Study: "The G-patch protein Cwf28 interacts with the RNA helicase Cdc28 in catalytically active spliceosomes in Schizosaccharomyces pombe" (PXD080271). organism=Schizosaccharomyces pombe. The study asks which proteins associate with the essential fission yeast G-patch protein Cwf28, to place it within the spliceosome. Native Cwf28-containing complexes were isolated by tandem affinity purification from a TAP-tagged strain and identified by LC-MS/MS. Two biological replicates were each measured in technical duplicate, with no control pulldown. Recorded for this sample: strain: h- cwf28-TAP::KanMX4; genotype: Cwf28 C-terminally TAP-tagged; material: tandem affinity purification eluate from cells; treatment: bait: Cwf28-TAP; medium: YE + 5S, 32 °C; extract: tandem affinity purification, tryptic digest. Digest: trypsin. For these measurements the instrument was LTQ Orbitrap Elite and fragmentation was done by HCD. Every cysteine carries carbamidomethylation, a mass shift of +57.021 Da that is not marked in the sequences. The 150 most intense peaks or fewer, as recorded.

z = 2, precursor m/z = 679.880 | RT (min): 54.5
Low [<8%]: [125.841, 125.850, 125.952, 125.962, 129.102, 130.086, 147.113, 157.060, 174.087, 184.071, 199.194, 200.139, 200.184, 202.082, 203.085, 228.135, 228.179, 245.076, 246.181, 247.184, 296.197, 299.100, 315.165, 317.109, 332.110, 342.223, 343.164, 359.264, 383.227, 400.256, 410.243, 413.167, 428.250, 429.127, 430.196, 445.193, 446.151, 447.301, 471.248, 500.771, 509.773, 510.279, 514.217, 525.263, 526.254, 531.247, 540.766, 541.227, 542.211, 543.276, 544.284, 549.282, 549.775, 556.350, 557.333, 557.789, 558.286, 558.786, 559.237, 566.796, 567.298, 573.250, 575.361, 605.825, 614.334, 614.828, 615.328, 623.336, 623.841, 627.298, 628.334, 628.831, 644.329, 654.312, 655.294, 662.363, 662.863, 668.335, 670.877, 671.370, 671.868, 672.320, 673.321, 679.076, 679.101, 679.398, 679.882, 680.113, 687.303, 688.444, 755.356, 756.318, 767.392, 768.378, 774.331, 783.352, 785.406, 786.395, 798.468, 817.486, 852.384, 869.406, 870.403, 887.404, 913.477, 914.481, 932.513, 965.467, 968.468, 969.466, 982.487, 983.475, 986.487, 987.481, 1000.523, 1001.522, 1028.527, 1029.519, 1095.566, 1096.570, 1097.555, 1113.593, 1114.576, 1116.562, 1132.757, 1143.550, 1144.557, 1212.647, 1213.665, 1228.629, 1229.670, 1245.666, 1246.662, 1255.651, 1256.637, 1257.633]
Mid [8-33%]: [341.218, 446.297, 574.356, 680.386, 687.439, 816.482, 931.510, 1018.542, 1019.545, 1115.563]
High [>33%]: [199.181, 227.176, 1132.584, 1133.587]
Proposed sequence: LINSDEIQSIVK
Confidence: 99%
PTMs: none
Calculated mass: 1357.7453 Da
Intensity explained: 90%
Bonds covered: 11 of 11
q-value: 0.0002
Measured neutral mass: 1357.745 Da
Labelled peaks:
y1-H2O	129.102
y1-NH3	130.086
y1	147.113
int. NS-CO	174.087
int. NS-H2O	184.071
a2	199.181
int. IN-CO	200.139
a2 M+1	200.184
int. NS	202.082
int. NS M+1	203.085
b2	227.176
int. IN	228.135
b2 M+1	228.179
int. DE	245.076
y2	246.181
y2 M+1	247.184
int. NSD-H2O	299.100
int. INS	315.165
int. NSD	317.109
int. SDE	332.110
b3	341.218
b3 M+1	342.223
y3	359.264
a4	400.256
b4-H2O	410.243
b4	428.250
int. INSD	430.196
int. SDEI	445.193
int. NSDE	446.151
y4	446.297
y4 M+1	447.301
y9-H2O^2	500.771
y9^2	509.773
y9^2 M+1	510.279
b5-H2O	525.263
b5-NH3	526.254
b5	543.276
b5 M+1	544.284
y5-H2O	556.350
y5-NH3	557.333
y10-H2O^2	557.789
y10-H2O^2 M+1	558.286
y10-H2O^2 M+2	558.786
y10^2	566.796
y10^2 M+1	567.298
y5	574.356
y5 M+1	575.361
y11-H2O^2	614.334
y11-NH3^2	614.828
y11-NH3^2 M+1	615.328
y11^2	623.336
y11^2 M+1	623.841
a6	644.329
b6-H2O	654.312
b6-NH3	655.294
prec-H2O^2	670.877
prec-NH3^2	671.370
prec-NH3^2 M+1	671.868
b6	672.320
b6 M+1	673.321
prec^2	679.882
prec^2 M+1	680.386
y6	687.439
y6 M+1	688.444
b7-H2O	767.392
b7-NH3	768.378
b7	785.406
y7-H2O	798.468
y7	816.482
y7 M+1	817.486
y8	931.510
y8 M+1	932.513
b9-H2O	982.487
b9-NH3	983.475
y9-H2O	1000.523
y9-H2O M+1	1001.522
y9	1018.542
y9 M+1	1019.545
b10-H2O	1095.566
b10-H2O M+1	1096.570
y10-H2O	1114.576
y10-NH3	1115.563
y10-NH3 M+1	1116.562
y10	1132.584
y10 M+1	1133.587
b11	1212.647
y11	1245.666
y11 M+1	1246.662